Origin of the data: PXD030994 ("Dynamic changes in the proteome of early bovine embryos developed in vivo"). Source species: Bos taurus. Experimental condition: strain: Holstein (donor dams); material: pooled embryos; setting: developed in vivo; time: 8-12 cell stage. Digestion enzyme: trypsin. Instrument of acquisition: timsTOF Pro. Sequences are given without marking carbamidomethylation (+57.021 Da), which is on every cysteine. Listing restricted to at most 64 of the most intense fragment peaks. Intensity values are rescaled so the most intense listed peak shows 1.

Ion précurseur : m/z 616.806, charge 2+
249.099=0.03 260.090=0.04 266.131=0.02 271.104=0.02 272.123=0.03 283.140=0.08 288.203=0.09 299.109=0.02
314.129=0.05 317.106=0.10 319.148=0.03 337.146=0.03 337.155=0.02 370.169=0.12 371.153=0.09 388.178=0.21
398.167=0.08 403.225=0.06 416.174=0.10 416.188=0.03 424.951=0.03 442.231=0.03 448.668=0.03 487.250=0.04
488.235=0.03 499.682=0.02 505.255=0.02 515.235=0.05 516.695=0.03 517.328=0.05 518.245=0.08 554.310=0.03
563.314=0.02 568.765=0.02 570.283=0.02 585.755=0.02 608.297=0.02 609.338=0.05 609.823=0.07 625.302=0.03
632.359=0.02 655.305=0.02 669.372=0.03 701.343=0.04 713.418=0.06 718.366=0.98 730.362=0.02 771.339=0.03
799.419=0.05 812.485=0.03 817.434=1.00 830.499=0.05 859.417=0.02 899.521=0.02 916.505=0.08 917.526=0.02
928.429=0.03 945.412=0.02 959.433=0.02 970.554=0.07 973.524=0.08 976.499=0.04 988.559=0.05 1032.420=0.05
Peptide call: SGDGVVTVDDLR
Chance of being right: 99%
Elemental formula: C50H85N15O21
Bonds covered: 7 of 11
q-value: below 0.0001
Precursor neutral mass: 1231.597 Da
Order not fixed by the main ion series: S1-D3, T7-V8, L11-R12
Explained peaks: {"817.434": "y7", "718.366": "y6", "388.178": "a5", "317.106": "b4", "416.174": "b5", "288.203": "y2", "916.505": "y8", "398.167": "b5-H2O", "973.524": "y9", "518.245": "y4", "403.225": "y3", "799.419": "y7-H2O", "515.235": "b6", "701.343": "y6-NH3", "260.090": "b3", "487.250": "a6", "272.123": "internal DGV", "945.412": "b10", "608.297": "prec-NH3 2+"}